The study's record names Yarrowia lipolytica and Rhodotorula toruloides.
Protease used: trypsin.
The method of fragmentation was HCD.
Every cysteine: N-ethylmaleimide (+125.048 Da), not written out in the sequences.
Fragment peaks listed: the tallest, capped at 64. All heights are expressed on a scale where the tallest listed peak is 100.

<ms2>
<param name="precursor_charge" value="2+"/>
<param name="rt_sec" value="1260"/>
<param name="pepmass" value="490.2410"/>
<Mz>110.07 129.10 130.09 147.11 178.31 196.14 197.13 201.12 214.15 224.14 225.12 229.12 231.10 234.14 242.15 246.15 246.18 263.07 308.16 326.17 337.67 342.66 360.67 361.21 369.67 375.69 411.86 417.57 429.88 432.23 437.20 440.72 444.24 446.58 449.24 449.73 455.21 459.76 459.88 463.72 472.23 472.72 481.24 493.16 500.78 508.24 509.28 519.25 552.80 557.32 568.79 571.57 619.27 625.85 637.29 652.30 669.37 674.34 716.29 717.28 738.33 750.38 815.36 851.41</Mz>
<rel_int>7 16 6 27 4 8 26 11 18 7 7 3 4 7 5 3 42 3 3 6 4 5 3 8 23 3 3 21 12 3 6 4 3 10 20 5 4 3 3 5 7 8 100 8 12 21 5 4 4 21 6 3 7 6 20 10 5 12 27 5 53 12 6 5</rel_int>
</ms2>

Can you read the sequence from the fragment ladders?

For the precursor at m/z 490.2410 in charge state 2+, the neutral mass is 978.467 Da.

The y ladder begins at 19.018 (water plus a proton) and is read from the C-terminus:
y1 147.11: +128.09 = K
y2 246.18: +99.07 = V
y3 361.21: +115.03 = D
y4 508.24: +147.03 = M(+15.99)
y5 637.29: +129.05 = E
y6 738.33: +101.04 = T
y7 851.41: +113.08 = L/I
Gap from the last y ion to MH+: 128.06 = Q

b-ion ladder, read starting at the N-terminus, from a single proton (1.007):
b2 242.15: +241.14 = maybe L/I + Q; order not shown
b 619.27: +377.12 = an unresolved gap
End of the b ladder to MH+ - H2O: 342.19 = maybe R + W; order not shown

The peptide comes out as QLTEM[+15.9949]DVK, calculated mass 978.469 Da. The mass differences alone cannot distinguish L from I.

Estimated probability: 0.99
Peak identities: 129.10 [y1-H2O] | 130.09 [y1-NH3] | 147.11 [y1] | 214.15 [a2] | 224.14 [b2-H2O] | 225.12 [b2-NH3] | 231.10 [internal TE] | 242.15 [b2] | 246.18 [y2] | 263.07 [internal M[+15.9949]D] | 326.17 [b3-NH3] | 337.67 [y6-CH4SO++] | 360.67 [y6-H2O++] | 361.21 [y3] | 369.67 [y6++] | 444.24 [y4-CH4SO] | 455.21 [b4-NH3] | 481.24 [prec-H2O++] | 493.16 [internal TEM[+15.9949]D] | 508.24 [y4] | 619.27 [b5] | 637.29 [y5] | 674.34 [y6-CH4SO] | 716.29 [b6-H2O] | 717.28 [b6-NH3] | 738.33 [y6] | 815.36 [b7-H2O] | 851.41 [y7]